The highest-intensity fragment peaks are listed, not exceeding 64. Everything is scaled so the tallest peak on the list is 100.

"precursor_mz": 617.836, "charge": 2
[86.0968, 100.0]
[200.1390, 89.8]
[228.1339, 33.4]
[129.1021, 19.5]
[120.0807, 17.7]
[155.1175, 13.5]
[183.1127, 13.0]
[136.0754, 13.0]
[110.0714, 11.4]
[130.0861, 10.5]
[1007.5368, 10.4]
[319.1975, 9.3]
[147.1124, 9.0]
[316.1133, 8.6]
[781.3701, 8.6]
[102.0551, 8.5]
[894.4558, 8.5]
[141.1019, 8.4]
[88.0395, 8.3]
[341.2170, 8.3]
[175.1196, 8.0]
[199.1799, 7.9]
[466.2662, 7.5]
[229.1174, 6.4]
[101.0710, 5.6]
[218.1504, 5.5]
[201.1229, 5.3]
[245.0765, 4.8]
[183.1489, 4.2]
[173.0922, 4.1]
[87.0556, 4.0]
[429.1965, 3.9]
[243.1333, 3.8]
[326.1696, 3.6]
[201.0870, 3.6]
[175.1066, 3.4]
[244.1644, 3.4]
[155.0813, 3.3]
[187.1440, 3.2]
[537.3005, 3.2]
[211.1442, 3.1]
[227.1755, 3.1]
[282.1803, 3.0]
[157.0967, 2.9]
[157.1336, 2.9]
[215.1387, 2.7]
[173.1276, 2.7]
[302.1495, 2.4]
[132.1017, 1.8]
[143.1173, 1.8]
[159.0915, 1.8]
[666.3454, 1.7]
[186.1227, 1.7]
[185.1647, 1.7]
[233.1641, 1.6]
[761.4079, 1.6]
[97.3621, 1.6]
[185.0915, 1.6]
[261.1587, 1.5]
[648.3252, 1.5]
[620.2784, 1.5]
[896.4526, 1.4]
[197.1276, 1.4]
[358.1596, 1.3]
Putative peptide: NILLDEAFTAK (very high)
Molecular formula: C56H91N13O18 | Calculated mass: 1233.6605 Da | Measured neutral mass: 1233.657 Da
Ions assigned: [(147.1124, "y1"), (218.1504, "y2"), (319.1975, "y3"), (466.2662, "y4"), (537.3005, "y5"), (666.3454, "y6"), (781.3701, "y7"), (894.4558, "y8"), (1007.5368, "y9"), (228.1339, "b2"), (341.2170, "b3"), (129.1021, "y1-18"), (130.0861, "y1-17"), (201.1229, "y2-17"), (87.0556, "a1"), (200.1390, "a2"), (155.0813, "int. TA-18"), (173.0922, "int. TA"), (199.1799, "int. IL-28"), (201.0870, "int. EA"), (227.1755, "int. IL"), (229.1174, "int. LD"), (245.0765, "int. DE"), (316.1133, "int. DEA"), (358.1596, "int. LDE"), (429.1965, "int. LDEA"), (86.0968, "immonium L/I"), (88.0395, "immonium D"), (102.0551, "immonium E"), (120.0807, "immonium F")]

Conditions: This sample is of Homo sapiens origin. Fragmentation | HCD.